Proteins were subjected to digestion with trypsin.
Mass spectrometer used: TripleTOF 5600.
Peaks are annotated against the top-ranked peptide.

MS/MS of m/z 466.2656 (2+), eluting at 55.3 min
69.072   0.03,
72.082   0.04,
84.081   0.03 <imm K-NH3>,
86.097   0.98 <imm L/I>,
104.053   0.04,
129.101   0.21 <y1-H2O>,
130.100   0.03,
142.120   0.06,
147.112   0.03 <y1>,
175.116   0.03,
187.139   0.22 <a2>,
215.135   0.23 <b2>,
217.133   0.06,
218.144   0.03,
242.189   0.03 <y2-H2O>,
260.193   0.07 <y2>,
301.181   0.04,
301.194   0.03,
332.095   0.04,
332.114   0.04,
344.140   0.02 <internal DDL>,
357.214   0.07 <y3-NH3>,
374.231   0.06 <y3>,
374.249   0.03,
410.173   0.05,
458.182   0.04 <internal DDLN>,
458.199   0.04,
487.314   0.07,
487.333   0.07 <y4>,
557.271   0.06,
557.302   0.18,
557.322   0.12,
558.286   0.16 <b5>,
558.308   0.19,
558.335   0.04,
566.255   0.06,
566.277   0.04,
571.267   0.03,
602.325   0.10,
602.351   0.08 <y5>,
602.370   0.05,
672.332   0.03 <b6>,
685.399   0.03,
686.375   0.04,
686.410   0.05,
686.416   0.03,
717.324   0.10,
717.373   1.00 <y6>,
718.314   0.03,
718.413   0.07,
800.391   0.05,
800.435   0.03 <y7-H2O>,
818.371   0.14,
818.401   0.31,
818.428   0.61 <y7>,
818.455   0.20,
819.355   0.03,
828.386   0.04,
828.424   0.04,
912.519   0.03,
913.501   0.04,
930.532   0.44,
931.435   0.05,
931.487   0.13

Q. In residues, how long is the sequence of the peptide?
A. It contains 8 residues.

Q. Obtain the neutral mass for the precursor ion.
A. 930.517 Da, i.e. (m/z − 1.00728) × 2.

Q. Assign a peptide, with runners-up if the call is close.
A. ITDDLNLK
Chance of being right: 0.99